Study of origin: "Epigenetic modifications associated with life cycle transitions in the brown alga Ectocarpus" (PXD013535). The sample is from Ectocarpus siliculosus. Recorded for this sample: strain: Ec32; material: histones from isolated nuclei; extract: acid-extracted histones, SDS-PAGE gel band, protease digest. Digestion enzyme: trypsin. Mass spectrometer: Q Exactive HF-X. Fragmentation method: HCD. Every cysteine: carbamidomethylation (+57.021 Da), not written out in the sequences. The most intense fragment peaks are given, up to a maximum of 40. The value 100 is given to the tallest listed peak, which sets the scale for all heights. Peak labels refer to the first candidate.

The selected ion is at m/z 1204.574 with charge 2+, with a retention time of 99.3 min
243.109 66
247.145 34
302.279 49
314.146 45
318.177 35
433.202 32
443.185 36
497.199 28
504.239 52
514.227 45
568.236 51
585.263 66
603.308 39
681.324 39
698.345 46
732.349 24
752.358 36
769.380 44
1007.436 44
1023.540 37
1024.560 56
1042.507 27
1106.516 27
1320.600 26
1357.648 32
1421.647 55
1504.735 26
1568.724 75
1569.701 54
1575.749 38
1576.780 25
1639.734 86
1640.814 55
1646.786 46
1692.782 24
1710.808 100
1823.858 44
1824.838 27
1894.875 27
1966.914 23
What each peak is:
318.177  y3
433.202  y4
504.239  y5
603.308  y6
732.349  y7
1007.436  y9
1106.516  y10
1320.600  y12
1421.647  y13
1568.724  y14
1639.734  y15
1710.808  y16
1823.858  y17
243.109  b2
314.146  b3
443.185  b4
514.227  b5
585.263  b6
698.345  b7
769.380  b8
1042.507  y10-CH4SO
1357.648  y13-CH4SO
1575.749  y15-CH4SO
1646.786  y16-CH4SO
1692.782  y16-H2O
497.199  b5-NH3
568.236  b6-NH3
681.324  b7-NH3
752.358  b8-NH3
Assignment: NQAEAALAAFTDVVM[Oxidation]QEVADGNK [very high, 99%]
PTMs: oxidation on M15; Elemental formula: C101H162N28O38S; Calculated mass: 2407.1326 Da; Cleavages seen: 17 of 22; Source protein: DNA-binding protein HU (Esi_0076_0101, D8LST5); Location: 85-107; Taxon: Ectocarpus siliculosus; Order not shown by the fragments: N1-Q2, D12-V13, M15-Q16, G21-K23